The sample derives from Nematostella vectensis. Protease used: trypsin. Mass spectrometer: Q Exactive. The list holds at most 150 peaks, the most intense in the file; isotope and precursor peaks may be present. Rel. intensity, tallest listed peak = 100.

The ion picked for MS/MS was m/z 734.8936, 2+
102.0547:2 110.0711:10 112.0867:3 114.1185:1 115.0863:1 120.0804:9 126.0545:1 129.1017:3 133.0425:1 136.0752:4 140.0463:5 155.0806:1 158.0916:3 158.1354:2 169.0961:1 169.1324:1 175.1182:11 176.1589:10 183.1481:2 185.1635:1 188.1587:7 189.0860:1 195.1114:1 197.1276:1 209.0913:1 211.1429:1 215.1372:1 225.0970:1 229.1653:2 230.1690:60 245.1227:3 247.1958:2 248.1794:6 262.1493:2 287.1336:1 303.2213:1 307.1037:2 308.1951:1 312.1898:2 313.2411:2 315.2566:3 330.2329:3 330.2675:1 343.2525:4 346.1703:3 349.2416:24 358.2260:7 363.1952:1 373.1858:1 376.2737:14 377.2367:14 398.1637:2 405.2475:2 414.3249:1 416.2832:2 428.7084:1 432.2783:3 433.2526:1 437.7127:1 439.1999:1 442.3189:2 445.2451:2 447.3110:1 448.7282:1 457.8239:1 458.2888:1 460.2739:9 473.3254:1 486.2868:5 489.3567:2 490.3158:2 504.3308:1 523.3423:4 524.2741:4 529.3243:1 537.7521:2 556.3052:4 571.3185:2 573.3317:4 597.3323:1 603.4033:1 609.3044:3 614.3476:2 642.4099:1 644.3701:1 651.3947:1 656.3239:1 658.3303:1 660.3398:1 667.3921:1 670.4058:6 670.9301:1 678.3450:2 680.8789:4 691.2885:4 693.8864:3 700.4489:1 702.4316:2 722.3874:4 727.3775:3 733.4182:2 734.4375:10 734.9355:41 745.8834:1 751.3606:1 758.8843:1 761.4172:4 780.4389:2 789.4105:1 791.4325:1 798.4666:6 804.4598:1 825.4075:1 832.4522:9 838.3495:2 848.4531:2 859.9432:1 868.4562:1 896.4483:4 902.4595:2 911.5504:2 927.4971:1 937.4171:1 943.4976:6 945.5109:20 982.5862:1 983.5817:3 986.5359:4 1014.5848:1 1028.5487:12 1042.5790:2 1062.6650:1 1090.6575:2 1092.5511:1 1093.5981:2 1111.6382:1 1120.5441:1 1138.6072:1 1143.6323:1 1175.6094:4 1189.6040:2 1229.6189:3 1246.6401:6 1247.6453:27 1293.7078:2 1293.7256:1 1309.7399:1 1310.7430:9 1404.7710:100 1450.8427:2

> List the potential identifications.
(tmt)-FM(ox)PGFAPLTSR
Estimated confidence: 99%
Lower-ranked matches: none close

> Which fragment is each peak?
175.1182 y_1, 262.1493 y_2, 363.1952 y_3, 573.3317 y_5, 644.3701 y_6, 791.4325 y_7, 848.4531 y_8, 945.5109 y_9, 1092.5511 y_10, 377.2367 b_1, 524.2741 b_2, 678.3450 b_4, 825.4075 b_5, 896.4483 b_6, 158.0916 y_1-NH3, 245.1227 y_2-NH3, 346.1703 y_3-NH3, 556.3052 y_5-NH3, 927.4971 y_9-H2O, 1028.5487 y_10-CH4SO, 460.2739 b_2-CH4SO, 614.3476 b_4-CH4SO, 660.3398 b_4-H2O, 761.4172 b_5-CH4SO, 832.4522 b_6-CH4SO, 1143.6323 b_9-CH4SO, 349.2416 a_1, 868.4562 a_6, 312.1898 PLT internal, 373.1858 PGFA internal, 112.0867 immonium R-NH3, 120.0804 immonium F, 230.1690 cleaved tag

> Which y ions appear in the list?
y1, y2, y3, y5, y6, y7, y8, y9 and y10.

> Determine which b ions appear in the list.
b1, b2, b4, b5 and b6.